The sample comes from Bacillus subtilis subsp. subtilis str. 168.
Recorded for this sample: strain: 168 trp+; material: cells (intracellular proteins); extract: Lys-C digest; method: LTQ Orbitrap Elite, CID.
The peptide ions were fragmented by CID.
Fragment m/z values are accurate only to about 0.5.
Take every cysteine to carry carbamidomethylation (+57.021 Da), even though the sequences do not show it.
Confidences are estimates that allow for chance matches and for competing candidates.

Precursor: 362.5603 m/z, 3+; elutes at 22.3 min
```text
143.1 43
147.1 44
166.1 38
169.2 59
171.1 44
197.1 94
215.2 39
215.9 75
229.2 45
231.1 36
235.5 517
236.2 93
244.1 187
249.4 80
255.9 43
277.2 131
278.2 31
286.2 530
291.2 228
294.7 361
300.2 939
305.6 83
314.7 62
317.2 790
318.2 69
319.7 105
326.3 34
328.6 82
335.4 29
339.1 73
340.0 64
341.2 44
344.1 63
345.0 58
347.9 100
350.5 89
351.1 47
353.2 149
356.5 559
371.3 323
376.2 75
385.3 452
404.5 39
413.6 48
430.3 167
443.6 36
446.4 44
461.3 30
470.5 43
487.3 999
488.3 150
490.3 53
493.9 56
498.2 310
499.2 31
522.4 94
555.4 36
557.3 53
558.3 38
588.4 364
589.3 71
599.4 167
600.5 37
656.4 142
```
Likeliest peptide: VREITGLGLK
Confidence: 0.99
Modified residues: none; Chemical formula: C48H88N14O14; Explained intensity: 62%; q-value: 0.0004; Species: Bacillus subtilis; Precursor neutral mass: 1084.659 Da
Matched peaks:
```text
143.1 43 [unassigned]
147.1 44 [y1]
166.1 38 [unassigned]
169.2 59 [unassigned]
171.1 44 [unassigned]
197.1 94 [unassigned]
215.2 39 [unassigned]
215.9 75 [unassigned]
229.2 45 [unassigned]
231.1 36 [unassigned]
235.5 517 [unassigned]
236.2 93 [unassigned]
244.1 187 [y5++]
249.4 80 [unassigned]
255.9 43 [unassigned]
277.2 131 [unassigned]
278.2 31 [unassigned]
286.2 530 [unassigned]
291.2 228 [b5-H2O++]
294.7 361 [y6++]
300.2 939 [b5++]
305.6 83 [unassigned]
314.7 62 [unassigned]
317.2 790 [y3]
318.2 69 [unassigned]
319.7 105 [b6-H2O++]
326.3 34 [unassigned]
328.6 82 [b6++]
335.4 29 [unassigned]
339.1 73 [unassigned]
340.0 64 [unassigned]
341.2 44 [unassigned]
344.1 63 [unassigned]
345.0 58 [unassigned]
347.9 100 [unassigned]
350.5 89 [unassigned]
351.1 47 [unassigned]
353.2 149 [unassigned]
356.5 559 [precursor-H2O+++]
371.3 323 [unassigned]
376.2 75 [unassigned]
385.3 452 [b7++ or b3]
404.5 39 [unassigned]
413.6 48 [unassigned]
430.3 167 [y4]
443.6 36 [unassigned]
446.4 44 [unassigned]
461.3 30 [unassigned]
470.5 43 [unassigned]
487.3 999 [y5]
488.3 150 [y5 13C]
490.3 53 [unassigned]
493.9 56 [y9++]
498.2 310 [b4]
499.2 31 [b4 13C]
522.4 94 [unassigned]
555.4 36 [unassigned]
557.3 53 [unassigned]
558.3 38 [unassigned]
588.4 364 [y6]
589.3 71 [y6 13C]
599.4 167 [b5]
600.5 37 [b5 13C]
656.4 142 [b6]
```